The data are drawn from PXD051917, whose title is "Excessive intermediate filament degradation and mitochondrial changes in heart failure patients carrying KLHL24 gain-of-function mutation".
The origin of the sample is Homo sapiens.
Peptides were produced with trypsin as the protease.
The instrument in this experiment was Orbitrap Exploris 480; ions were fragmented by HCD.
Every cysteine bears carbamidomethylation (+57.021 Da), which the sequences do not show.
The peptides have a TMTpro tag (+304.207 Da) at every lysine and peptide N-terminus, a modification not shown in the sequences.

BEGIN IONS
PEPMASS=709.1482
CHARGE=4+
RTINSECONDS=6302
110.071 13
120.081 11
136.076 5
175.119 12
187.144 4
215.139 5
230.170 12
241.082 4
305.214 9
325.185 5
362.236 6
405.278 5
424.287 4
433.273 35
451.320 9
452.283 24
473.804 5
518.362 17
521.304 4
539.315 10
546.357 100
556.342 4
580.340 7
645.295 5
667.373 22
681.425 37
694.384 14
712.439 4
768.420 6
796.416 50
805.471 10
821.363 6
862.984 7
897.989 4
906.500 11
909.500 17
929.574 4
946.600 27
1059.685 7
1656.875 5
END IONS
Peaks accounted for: 175.119: y1 +R; 946.600: y5; 473.804: y5(2+); 1059.685: y6 +L; 712.439: y9(2+) +LNH; 805.471: y11(2+) +GE; 862.984: y12(2+) +N(deam); 906.500: y13(2+) +S; 452.283: b1 +F; 539.315: b2 +S; 667.373: b3 +Q; 796.416: b4 +E; 909.500: b5 +L; 929.574: y5-NH3; 897.989: y13-NH3(2+); 521.304: b2-H2O; 424.287: a1; 768.420: a4; 110.071: Imm-H; 120.081: Imm-F; 305.214: intact tag
Peptide: FSQELLSN(deam)GELNHLPLKER (secure)
Modified residues: deamidation on N8 | Chemical formula: C114[13C]14H207N29[15N]4O38 | Matched intensity: 48% | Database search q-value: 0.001 | Species: Homo sapiens | Neutral mass: 2832.564 Da | Order taken from the database: G9-E10, L11-H13, P15-E18